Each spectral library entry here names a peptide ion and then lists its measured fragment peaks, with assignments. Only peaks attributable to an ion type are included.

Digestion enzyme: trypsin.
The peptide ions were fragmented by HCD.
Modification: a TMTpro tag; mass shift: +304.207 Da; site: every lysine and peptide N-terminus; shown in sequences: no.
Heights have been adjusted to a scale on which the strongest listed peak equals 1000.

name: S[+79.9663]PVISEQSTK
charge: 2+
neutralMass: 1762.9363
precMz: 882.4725
mz: [305.212, 451.317, 472.209, 552.365, 570.354, 639.396, 668.329, 683.437, 750.427, 767.454, 770.469, 781.413, 833.482, 896.495, 899.510, 965.519, 983.527, 1027.566, 1096.609, 1114.595, 1215.646, 1274.724, 1292.729]
i: [117, 229, 30, 139, 157, 189, 40, 150, 62, 139, 28, 54, 1000, 61, 47, 30, 375, 62, 196, 47, 39, 35, 309]
ann: ["intact tag", "y1", "b1", "y2", "b3-H3PO4", "y3", "b3", "b4-H3PO4", "y4-NH3", "y4", "b5-H3PO4", "b4", "prec-H3PO4^2", "y5", "b6-H3PO4", "y6-H2O", "y6", "b7-H3PO4", "y7", "b8-H3PO4", "b9-H3PO4", "y9-H2O", "y9"]
Probability: 99%